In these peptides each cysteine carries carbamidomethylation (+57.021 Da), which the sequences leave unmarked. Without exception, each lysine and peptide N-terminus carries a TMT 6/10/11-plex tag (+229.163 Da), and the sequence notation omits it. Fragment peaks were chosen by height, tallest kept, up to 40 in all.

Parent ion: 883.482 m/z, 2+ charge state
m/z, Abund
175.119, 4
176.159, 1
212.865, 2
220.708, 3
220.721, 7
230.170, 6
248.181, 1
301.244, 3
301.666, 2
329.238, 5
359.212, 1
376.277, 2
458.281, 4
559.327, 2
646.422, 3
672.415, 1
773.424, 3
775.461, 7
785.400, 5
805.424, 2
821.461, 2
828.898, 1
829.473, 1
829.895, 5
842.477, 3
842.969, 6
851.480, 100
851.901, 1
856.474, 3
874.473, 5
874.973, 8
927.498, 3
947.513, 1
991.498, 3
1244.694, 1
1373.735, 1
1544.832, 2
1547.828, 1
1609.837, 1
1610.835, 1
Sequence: VETLM(+15.99)GDENKR (99%)
Modifications: oxidation on M5
Elemental formula: C68[13C]8H130N18[15N]2O25S
Theoretical neutral mass: 1764.9446 Da
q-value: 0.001
Order not shown by the fragments: G6-D7, N9-K10
Matched peaks:
  175.12 y1
  230.17 tag ion
  301.24 a1
  329.24 b1
  458.28 b2
  559.33 b3
  646.42 y3
  672.42 b4
  775.46 y4
  851.48 precursor-CH4SO²⁺
  874.47 precursor-H2O²⁺
  874.97 precursor-NH3²⁺
  927.50 b7-CH4SO
  947.51 y6
  991.50 b7

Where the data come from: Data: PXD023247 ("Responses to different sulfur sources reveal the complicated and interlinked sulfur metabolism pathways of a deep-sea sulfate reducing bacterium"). The sample is from Oceanidesulfovibrio marinus. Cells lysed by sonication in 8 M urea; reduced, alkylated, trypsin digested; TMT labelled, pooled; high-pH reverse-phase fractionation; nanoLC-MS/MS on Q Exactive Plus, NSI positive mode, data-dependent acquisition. Recorded for this sample: run type: fraction series; strain: CS1; material: cells. Protein digestion was performed with trypsin. Recorded with HCD fragmentation (instrument: Q Exactive Plus).